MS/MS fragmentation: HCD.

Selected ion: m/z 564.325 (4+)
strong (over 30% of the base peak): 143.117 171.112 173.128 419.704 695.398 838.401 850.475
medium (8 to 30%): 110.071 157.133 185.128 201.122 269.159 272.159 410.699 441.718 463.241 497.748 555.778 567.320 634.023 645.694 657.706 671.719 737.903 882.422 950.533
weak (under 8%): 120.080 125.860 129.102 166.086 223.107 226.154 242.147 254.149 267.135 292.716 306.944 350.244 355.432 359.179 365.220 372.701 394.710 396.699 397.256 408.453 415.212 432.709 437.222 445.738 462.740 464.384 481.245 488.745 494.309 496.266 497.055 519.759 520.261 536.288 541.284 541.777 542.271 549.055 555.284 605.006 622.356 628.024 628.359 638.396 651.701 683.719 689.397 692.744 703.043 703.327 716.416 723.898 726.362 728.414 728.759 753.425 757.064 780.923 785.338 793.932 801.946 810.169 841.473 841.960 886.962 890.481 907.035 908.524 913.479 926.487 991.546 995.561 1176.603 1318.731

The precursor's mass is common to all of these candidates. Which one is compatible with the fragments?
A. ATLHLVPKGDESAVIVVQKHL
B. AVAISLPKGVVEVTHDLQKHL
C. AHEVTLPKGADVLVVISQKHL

The answer is B. b and y ions that find a matching peak: 3 for A, 20 for B and 4 for C.

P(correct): 0.99
Explained peaks:
269.159,y2
397.256,y3
638.396,y5
753.425,y6
890.481,y7
445.738,y7^2
991.546,y8
496.266,y8^2
737.903,y13^2
801.946,y14^2
850.475,y15^2
567.320,y15^3
605.006,y16^3
950.533,y17^2
634.023,y17^3
671.719,y18^3
695.398,y19^3
728.414,y20^3
171.112,b2
242.147,b3
841.473,y15-H2O^2
841.960,y15-NH3^2
143.117,a2
157.133,int AI-CO
173.128,int IS-CO
185.128,int AI
201.122,int IS
226.154,int PK
254.149,int AIS-H2O
272.159,int AIS
110.071,imm H